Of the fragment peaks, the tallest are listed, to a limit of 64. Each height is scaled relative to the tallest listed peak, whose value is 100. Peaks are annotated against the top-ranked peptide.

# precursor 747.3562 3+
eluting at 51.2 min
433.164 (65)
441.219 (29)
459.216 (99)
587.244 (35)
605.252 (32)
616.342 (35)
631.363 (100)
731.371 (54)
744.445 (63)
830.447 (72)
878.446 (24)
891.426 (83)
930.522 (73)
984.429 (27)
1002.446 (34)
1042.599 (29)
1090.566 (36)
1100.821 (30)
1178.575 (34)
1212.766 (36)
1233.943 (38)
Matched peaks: 631.363: y5 | 744.445: y6 +L | 930.522: y7 +W | 1090.566: y8 +C[Carbamidomethyl] | 891.426: y15^2 | 459.216: b4 | 441.219: b4-H2O
Plausible peptides:
1) [Gln->pyro-Glu]-QVFTPGYDATSC[Carbamidomethyl]WLWNLAK 90%
Calculated mass: 2239.0408 Da | Share of listed intensity explained: 47% | Cleavages seen: 5 of 18 | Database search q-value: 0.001 | Residues whose order the peaks leave open: Q1-T4, P5-S11, W15-K19
Probable co-eluting peptide: MPTFFETFPVVLVDGDGIVR (3+), giving 616.342: y6 | 731.371: y7 | 830.447: y8 | 1042.599: y10

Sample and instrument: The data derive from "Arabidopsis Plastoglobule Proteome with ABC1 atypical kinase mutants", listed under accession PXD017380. The sample comes from Arabidopsis thaliana. Experimental condition: strain: Col-0; time: 2.5 weeks growth; medium: soil, 16 hour photoperiod. Digestion was done with trypsin. The instrument was Q Exactive.